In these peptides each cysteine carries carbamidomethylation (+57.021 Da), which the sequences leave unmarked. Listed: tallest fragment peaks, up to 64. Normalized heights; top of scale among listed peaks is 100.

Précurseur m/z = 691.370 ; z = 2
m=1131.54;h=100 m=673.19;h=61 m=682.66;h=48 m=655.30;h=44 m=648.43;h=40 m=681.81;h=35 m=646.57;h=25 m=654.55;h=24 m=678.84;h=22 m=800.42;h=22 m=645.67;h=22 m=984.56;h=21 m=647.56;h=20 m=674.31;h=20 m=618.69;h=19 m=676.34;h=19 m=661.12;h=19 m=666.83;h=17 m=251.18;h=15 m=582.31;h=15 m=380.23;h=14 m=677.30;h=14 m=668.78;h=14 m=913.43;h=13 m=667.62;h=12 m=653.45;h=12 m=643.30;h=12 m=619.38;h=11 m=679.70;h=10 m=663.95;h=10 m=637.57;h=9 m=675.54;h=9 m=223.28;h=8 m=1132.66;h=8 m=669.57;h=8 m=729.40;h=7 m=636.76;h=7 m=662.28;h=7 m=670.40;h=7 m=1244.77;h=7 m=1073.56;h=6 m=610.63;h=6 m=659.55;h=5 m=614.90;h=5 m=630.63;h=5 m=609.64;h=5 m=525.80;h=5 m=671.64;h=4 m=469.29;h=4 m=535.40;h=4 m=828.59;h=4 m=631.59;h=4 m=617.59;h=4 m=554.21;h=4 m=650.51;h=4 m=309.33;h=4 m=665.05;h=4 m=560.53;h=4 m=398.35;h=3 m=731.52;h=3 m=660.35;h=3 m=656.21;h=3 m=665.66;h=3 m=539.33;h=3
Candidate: HIFALFNTEQR(+6)
Confidence in the match: 99%
Also possible: n/a
Molecular formula: C57[13C]6H94N18O17
Share of listed intensity explained: 34%
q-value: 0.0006
Protein match: Dynamin-1 (Dnm1, P39053)
Species: Mus musculus
Order not fixed by the main ion series: T8-E9, Q10-R11
Annotated peaks:
a2: 223.28
b2: 251.18
y2: 309.33
b3-H2O: 380.23
b3: 398.35
b4: 469.29
y4: 539.33
b5: 582.31
y5: 653.45
prec-H2O++: 682.66
b6: 729.40
y6: 800.42
y7: 913.43
y8: 984.56
b9: 1073.56
y9: 1131.54
y9 M+1: 1132.66
y10: 1244.77

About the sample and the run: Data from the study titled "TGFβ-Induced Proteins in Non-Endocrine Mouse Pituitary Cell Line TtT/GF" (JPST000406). The biological material was derived from Mus musculus. Recorded for this sample: strain: TtT/GF; material: cultured cells; silac mix: vehicle (light) and SB431542 TGFβ receptor I inhibitor (heavy); fraction: fraction 12. The enzyme used for digestion was trypsin. Tandem mass spectra were obtained on LTQ Orbitrap. MS2 resolution: low (0.5 m/z tolerance).